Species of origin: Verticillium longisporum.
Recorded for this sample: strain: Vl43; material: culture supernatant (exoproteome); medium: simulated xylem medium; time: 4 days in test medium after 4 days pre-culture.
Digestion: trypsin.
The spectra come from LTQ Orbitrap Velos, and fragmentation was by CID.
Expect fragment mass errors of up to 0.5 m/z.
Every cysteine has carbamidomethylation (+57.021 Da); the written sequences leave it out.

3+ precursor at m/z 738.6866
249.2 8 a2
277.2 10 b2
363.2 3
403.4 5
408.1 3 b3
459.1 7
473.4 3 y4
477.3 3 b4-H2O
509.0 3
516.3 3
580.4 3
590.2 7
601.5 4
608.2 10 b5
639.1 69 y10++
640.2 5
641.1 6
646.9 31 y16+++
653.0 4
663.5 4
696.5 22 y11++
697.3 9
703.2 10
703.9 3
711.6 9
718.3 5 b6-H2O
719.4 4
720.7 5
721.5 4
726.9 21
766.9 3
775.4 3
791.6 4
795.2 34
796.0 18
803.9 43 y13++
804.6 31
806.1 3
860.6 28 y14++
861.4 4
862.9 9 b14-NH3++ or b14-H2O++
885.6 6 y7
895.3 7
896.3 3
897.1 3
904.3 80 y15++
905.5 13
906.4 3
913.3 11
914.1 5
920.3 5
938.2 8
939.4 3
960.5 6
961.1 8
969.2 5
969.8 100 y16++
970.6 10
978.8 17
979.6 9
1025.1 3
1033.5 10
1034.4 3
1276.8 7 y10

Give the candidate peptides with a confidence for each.
YLMSLQSDPYMFHQANLR (confidence 99%)

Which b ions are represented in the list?
b2, b3 and b5.

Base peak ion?
You are looking at y16++ at m/z 969.8, which corresponds to the last 16 residues (MSLQSDPYMFHQANLR), charge 2+.

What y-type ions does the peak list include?
y4, y7, y10, y11, y13, y14, y15 and y16.

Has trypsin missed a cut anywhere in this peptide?
Missed sites: 0.